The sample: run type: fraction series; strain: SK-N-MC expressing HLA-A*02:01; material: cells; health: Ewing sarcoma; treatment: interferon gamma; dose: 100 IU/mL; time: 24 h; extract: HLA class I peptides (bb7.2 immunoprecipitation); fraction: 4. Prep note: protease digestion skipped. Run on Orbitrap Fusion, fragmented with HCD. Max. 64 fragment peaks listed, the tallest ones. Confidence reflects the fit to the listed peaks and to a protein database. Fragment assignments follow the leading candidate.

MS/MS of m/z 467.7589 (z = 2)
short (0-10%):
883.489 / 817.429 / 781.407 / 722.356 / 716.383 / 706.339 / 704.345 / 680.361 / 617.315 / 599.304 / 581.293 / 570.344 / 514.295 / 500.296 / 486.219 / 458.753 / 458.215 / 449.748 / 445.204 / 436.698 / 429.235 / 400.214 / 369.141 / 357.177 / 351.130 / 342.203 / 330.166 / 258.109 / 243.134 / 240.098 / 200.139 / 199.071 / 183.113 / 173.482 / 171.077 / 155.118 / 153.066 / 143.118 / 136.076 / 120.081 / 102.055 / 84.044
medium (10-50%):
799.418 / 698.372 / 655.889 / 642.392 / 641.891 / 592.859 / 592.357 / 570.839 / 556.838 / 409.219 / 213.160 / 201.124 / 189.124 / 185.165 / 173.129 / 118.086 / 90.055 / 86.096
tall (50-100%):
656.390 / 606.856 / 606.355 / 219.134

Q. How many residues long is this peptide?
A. Residue count: 9.

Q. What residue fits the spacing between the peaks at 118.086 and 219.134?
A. A gap of 101.048 fits threonine (T), residue mass 101.048.

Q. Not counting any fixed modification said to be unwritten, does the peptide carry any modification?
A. No modification to report.

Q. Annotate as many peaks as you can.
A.
219.134 y2
118.086 y1
86.096 Imm-L/I
185.165 a2
213.160 b2
698.372 b7-H2O
201.124 y2-H2O
799.418 b8-H2O
716.383 b7
817.429 b8
599.304 b6-H2O
458.753 parent-H2O^2+
342.203 b3
704.345 y7-H2O
429.235 b4
617.315 b6
330.166 int. LES
722.356 y7
102.055 Imm-E
84.044 Imm-E-H2O

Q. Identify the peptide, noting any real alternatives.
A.
1) VLESSTVTV (99%)

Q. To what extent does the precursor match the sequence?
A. The error is +1.5 ppm relative to the theoretical m/z of 467.7582.

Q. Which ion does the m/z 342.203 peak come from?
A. The peak at m/z 342.203 belongs to b3, i.e. the first 3 residues (VLE), charge 1+.

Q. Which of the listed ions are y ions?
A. y1, y2 and y7.